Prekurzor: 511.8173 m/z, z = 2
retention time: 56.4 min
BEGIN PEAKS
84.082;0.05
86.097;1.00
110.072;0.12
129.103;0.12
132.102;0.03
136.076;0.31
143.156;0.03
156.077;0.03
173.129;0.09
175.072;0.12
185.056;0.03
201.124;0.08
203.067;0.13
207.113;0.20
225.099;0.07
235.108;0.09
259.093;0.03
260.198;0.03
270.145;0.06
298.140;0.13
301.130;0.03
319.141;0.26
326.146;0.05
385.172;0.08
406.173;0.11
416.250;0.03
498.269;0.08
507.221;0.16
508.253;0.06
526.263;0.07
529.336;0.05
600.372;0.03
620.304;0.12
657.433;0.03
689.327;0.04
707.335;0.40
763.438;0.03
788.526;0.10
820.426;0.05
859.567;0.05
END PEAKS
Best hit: YASSKLLKI
Confidence in the match: 0.90
Mods: none; Mass error: +2.8 ppm; Intensity explained: 44%; Bond coverage: 4 of 8; From protein: G2/mitotic-specific cyclin-B2 (CCNB2, O95067); Protein positions: 368-376; Order not shown by the fragments: S3-L7
Peak assignments: 84.082 immonium K-NH3 | 86.097 immonium L/I | 132.102 y1 | 136.076 immonium Y | 175.072 SS internal | 207.113 a2 | 235.108 b2 | 260.198 y2 | 416.250 SSKL internal | 763.438 b7 | 788.526 y7 | 859.567 y8

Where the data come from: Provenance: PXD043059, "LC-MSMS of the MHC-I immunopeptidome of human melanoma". organism=Homo sapiens. There was no protease digestion in this experiment. Which instrument? orbitrap.